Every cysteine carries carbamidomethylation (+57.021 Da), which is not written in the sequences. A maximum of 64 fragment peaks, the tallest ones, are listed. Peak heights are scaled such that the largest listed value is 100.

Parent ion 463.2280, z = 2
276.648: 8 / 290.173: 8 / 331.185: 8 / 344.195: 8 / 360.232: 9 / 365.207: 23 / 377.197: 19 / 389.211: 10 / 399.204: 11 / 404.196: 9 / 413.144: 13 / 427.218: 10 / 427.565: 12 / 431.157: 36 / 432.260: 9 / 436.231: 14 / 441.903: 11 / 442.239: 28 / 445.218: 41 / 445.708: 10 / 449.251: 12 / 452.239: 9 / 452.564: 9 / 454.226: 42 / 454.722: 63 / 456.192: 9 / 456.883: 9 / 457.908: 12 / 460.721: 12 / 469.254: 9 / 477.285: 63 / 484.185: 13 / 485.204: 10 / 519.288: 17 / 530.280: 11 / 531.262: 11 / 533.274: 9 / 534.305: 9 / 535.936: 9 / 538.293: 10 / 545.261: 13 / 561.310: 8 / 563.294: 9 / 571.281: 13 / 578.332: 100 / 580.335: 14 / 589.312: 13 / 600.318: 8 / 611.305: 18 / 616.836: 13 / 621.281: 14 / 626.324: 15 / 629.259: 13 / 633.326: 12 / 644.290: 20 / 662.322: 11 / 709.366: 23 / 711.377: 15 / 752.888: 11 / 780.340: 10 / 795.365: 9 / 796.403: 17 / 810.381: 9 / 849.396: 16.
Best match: ESMTAMKK [near certain]
PTMs: none
Formula: C37H68N10O13S2
Calculated monoisotopic mass: 924.4409 Da
Cleavages seen: 4 of 7
Source protein: Ketol-acid reductoisomerase (NADP(+)) (ilvC, A0A444VYI4)
Location: 480-487
Observed mass: 924.441 Da
Residues the ladder does not order: A5-K8
Fragment ions:
431.157: b4-H2O
454.226: precursor-H2O^2
454.722: precursor-NH3^2
477.285: y4
561.310: y5-NH3
578.332: y5
709.366: y6
796.403: y7

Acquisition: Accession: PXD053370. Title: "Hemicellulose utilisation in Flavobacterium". The sample comes from Flavobacterium sp. F52. Sample details: material: whole cells; medium: minimal A medium with glucose. Digestion protease: trypsin. Data were collected on Orbitrap Fusion.